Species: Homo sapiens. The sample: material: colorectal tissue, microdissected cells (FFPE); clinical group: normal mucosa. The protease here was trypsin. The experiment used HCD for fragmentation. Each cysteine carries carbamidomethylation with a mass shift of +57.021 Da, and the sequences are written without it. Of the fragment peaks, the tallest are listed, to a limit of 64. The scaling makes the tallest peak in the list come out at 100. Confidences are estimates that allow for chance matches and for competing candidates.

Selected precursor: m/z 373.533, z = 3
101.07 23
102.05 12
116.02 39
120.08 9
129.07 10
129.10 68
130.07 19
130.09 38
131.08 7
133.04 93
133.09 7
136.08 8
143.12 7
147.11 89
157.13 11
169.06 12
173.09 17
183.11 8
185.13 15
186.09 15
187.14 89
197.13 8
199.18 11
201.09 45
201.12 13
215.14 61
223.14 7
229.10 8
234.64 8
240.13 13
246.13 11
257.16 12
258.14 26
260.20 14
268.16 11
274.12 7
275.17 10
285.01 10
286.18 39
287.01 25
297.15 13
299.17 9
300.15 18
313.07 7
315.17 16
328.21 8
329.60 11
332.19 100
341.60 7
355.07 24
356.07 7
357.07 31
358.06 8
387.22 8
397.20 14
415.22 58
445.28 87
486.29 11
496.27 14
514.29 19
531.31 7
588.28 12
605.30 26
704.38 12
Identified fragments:
| m/z | ion |
|---|---|
| 147.11 | y1 +K |
| 275.17 | y2 +Q |
| 332.19 | y3 +G |
| 445.28 | y4 +L |
| 223.14 | y4(2+) |
| 605.30 | y5 +C |
| 704.38 | y6 +V |
| 215.14 | b2 +TL |
| 286.18 | b3 +A |
| 415.22 | b4 +E |
| 514.29 | b5 +V |
| 129.10 | y1-18 |
| 130.09 | y1-17 |
| 257.16 | y2-18 |
| 258.14 | y2-17 |
| 315.17 | y3-17 |
| 588.28 | y5-17 |
| 197.13 | b2-18 |
| 268.16 | b3-18 |
| 397.20 | b4-18 |
| 496.27 | b5-18 |
| 187.14 | a2 |
| 387.22 | a4 |
| 486.29 | a5 |
| 157.13 | internal LA-28 |
| 173.09 | internal AE-28 |
| 185.13 | internal LA |
| 186.09 | internal GQ |
| 201.09 | internal AE |
| 246.13 | internal CL-28 |
| 274.12 | internal CL |
| 299.17 | internal LGQ |
| 300.15 | internal AEV |
| 101.07 | imm Q |
| 102.05 | imm E |
| 133.04 | imm C(cam) |
Leading candidate: TLAEVCLGQK
Match confidence: 99%
Next best: none
Modified residues: only the fixed ones
Chemical formula: C47H83N13O16S
Calculated mass: 1117.5801 Da
Bond coverage: 8 of 9
Source protein: Desmoglein-2 (DSG2, Q14126)
Taxon: Homo sapiens
Measured neutral mass: 1117.577 Da